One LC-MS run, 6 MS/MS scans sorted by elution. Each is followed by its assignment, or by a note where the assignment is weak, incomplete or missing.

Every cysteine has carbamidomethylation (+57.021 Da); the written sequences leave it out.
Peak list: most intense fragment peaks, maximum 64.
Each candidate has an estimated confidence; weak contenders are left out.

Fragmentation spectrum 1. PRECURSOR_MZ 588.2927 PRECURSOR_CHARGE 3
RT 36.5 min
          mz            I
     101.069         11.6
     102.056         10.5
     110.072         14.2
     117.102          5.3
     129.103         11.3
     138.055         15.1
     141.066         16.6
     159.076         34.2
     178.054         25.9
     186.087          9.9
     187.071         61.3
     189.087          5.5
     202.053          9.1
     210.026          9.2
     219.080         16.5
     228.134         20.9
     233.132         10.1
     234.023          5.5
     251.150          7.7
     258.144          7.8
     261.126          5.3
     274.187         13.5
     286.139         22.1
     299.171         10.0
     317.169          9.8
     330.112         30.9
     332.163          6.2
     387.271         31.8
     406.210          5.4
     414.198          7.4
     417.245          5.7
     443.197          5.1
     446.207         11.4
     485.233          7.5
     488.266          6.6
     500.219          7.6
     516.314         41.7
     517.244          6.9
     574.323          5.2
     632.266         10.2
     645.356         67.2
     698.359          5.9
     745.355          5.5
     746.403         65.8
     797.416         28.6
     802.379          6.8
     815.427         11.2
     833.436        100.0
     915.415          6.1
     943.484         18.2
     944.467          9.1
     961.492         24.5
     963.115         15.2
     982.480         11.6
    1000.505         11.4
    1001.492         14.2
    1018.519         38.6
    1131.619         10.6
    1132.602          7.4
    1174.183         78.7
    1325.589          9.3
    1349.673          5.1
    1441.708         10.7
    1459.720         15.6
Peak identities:
102.056	immonium E
159.076	a2
186.087	int GQ
187.071	b2
189.087	int ST
219.080	int AM[+15.9949]
228.134	int VQ
233.132	int M[+15.9949]L-CO
258.144	a3
261.126	int M[+15.9949]L
274.187	y2
286.139	b3
299.171	int VQA
332.163	int AM[+15.9949]L
387.271	y3
414.198	b4
446.207	int VQAM[+15.9949]
485.233	b5
516.314	y4
632.266	b6
645.356	y5
745.355	b7
746.403	y6
802.379	b8
815.427	y7-H2O
833.436	y7
943.484	y8-H2O
944.467	y8-NH3
961.492	y8
1000.505	y9-H2O
1001.492	y9-NH3
1018.519	y9
1349.673	y12
1459.720	y13-H2O
Top candidate: GEVQAM[+15.9949]LGQSTEELRV (prob. 99%)
Molecular formula: C72H123N21O28S
Bonds covered: 13 of 15
Source protein: Apolipoprotein E (APOE, P02649)
Taxon: Homo sapiens

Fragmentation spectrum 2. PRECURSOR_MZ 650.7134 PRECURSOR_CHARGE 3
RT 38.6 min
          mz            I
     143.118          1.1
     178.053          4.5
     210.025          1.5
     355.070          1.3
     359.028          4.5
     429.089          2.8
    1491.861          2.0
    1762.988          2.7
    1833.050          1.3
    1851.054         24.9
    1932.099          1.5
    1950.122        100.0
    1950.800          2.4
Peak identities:
143.118	a2
1491.861	b14
1762.988	y16-NH3
1833.050	b17
1950.122	precursor
Top candidate: GLSAIRERLGPLVEQGRV (prob. 60%); alternatively other (prob. 40%)

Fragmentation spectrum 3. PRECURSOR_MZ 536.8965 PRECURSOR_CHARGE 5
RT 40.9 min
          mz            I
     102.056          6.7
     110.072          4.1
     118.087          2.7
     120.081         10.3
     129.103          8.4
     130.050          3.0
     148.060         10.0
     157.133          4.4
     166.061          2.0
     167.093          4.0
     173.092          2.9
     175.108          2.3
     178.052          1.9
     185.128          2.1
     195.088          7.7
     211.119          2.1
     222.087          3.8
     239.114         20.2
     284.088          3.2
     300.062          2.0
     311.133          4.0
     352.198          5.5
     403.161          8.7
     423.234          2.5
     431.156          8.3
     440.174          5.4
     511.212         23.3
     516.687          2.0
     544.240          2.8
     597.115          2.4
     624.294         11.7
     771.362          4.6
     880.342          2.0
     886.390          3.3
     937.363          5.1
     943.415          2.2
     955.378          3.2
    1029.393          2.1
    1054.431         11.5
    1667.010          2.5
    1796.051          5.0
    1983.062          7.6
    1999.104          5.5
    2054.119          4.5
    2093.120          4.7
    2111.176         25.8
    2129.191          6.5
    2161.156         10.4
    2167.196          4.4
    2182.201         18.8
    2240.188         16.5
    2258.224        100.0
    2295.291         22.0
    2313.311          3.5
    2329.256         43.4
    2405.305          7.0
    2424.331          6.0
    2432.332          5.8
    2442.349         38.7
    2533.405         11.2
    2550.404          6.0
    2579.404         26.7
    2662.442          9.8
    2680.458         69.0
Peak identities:
102.056	immonium E
110.072	immonium H
130.050	y1-H2O
148.060	y1
157.133	int LA-CO
185.128	int LA
211.119	a2
239.114	b2
352.198	b3
423.234	b4
516.687	y22 5+
1667.010	y14
1796.051	y15
2161.156	y18
2258.224	y19
2329.256	y20
2405.305	b21
2424.331	y21-H2O
2442.349	y21
2533.405	b22
2579.404	y22
2680.458	precursor
Top candidate: THLAPYSDELRQRLAARLEALKE (prob. 90%)
Molecular formula: C117H194N36O36
Bonds covered: 9 of 22
Source protein: Apolipoprotein A-I (APOA1, P02647)
Taxon: Homo sapiens

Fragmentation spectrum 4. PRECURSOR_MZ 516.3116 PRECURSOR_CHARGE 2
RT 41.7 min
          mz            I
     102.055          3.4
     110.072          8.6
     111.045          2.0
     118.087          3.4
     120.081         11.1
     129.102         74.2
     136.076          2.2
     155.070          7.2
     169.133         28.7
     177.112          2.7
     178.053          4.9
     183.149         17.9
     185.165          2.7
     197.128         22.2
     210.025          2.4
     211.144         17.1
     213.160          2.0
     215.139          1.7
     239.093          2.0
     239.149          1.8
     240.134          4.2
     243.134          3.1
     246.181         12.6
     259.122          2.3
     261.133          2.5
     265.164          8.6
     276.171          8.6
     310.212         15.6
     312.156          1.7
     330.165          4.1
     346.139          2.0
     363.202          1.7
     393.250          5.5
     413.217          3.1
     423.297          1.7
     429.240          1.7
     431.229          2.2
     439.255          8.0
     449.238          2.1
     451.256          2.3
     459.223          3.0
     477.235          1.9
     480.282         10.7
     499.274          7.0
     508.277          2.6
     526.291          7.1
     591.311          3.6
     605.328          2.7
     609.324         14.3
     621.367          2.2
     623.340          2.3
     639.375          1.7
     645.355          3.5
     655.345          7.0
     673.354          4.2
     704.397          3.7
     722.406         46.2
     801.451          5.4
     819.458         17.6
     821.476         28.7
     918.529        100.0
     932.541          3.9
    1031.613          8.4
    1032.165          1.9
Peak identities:
102.055	immonium E
118.087	y1
120.081	immonium F
169.133	int PV-CO
183.149	a2
185.165	int VL-CO
197.128	int PV
211.144	b2
213.160	int VL
215.139	int LE-CO
243.134	int LE
246.181	y2
276.171	int FK
310.212	b3
312.156	int LES-H2O
330.165	int LES
363.202	int SFK
393.250	y3
423.297	b4
439.255	int PVLE
451.256	y8-NH3 2+
477.235	int LESF
480.282	y4
591.311	y5-H2O
609.324	y5
639.375	b6
673.354	int PVLESF
704.397	y6-H2O
722.406	y6
821.476	y7
918.529	y8
1031.613	precursor
Top candidate: LPVLESFKV (prob. 99%)
Molecular formula: C50H82N10O13
Bonds covered: 8 of 8
Source protein: Apolipoprotein A-I (APOA1, P02647)
Taxon: Homo sapiens

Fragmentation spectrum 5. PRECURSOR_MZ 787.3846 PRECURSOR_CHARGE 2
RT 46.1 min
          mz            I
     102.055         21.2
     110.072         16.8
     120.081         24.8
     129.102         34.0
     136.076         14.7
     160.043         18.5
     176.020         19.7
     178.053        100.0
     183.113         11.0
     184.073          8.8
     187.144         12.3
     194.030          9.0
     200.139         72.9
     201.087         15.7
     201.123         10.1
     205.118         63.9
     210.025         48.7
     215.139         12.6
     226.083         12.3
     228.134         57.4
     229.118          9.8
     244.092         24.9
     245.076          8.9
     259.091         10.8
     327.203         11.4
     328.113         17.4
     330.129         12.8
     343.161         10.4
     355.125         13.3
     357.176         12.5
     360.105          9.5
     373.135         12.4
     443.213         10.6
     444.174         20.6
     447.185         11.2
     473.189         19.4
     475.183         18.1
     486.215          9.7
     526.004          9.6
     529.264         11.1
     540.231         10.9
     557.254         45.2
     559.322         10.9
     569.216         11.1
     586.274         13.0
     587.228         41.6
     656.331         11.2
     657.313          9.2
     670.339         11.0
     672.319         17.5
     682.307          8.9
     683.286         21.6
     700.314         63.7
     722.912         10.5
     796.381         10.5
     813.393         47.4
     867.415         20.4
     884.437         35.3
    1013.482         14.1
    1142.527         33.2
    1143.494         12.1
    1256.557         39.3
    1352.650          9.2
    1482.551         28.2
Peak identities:
102.055	immonium E
200.139	a2
201.087	int AE
201.123	int LD-CO
205.118	y2
226.083	int EN-H2O
228.134	b2
229.118	int LD
244.092	int EN
245.076	int DE
259.091	int EE
327.203	int NIV
330.129	int AEE
343.161	b3
355.125	int EEN-H2O
357.176	int ENI
360.105	int DED
373.135	int EEN
443.213	int IAEE
444.174	int AEEN
473.189	int LDED
569.216	b5-H2O
587.228	b5
672.319	y6-H2O
682.307	b6-H2O
683.286	b6-NH3
700.314	b6
796.381	b7-NH3
813.393	b7
867.415	b8-NH3
884.437	b8
1013.482	b9
1142.527	b10
1256.557	b11
Top candidate: NLDEDIIAEENIVS (prob. 99%)
Molecular formula: C66H108N16O28
Bonds covered: 10 of 13
Source protein: Complement C3 (C3, P01024)
Taxon: Homo sapiens

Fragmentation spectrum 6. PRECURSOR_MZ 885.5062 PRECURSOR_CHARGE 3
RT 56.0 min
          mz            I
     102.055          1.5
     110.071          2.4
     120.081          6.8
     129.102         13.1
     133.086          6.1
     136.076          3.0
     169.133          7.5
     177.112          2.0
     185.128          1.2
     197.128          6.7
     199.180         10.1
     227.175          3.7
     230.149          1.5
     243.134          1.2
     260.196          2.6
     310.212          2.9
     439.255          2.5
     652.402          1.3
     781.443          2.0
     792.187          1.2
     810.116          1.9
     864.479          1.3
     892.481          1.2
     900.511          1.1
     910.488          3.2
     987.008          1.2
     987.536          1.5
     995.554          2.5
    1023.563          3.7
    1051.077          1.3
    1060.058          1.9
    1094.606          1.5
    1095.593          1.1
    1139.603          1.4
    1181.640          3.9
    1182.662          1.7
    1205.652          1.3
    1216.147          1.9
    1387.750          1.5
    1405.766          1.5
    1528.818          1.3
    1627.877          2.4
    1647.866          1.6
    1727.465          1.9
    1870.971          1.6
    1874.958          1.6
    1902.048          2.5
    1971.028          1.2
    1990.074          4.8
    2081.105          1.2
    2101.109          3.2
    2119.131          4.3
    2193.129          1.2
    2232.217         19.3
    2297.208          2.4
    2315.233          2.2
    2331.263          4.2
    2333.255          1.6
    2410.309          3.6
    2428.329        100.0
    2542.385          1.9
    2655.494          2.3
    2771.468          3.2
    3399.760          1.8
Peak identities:
102.055	immonium E
120.081	immonium F
136.076	immonium Y
169.133	int PV-CO
185.128	int AL
197.128	int PV
199.180	a2
227.175	b2
230.149	int TK
243.134	int LE
260.196	y2
310.212	int LPV
439.255	int PVLE
652.402	y5
781.443	y6
810.116	y21 3+
892.481	y7-H2O
910.488	y7
995.554	y17 2+
1023.563	y8
1051.077	y18-H2O 2+
1060.058	y18 2+
1094.606	y9
1181.640	y10
1205.652	y21-H2O 2+
1528.818	y13
1627.877	y14
1990.074	y17
2101.109	y18-H2O
2119.131	y18
2232.217	y19
2331.263	y20
2410.309	y21-H2O
2428.329	y21
Top candidate: LLPVLESFKVSFLSALEEYTKKL (prob. 99%)
Molecular formula: C127H204N26O35
Bonds covered: 14 of 22
Source protein: Apolipoprotein A-I (APOA1, P02647)
Taxon: Homo sapiens

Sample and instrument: The analysed material came from Homo sapiens. Serum from patients with biopsy-confirmed metabolic dysfunction-associated steatotic liver disease (MASLD) and matched healthy controls was profiled by untargeted low molecular weight proteomics and peptidomics. The goal was to find circulating peptides, especially oxidised apolipoprotein fragments, that distinguish MASLD from controls and relate to disease stage and metabolic features. Sample details: material: serum. No enzymatic digestion preceded the measurement of these peptides. What were the spectra measured on? Q Exactive.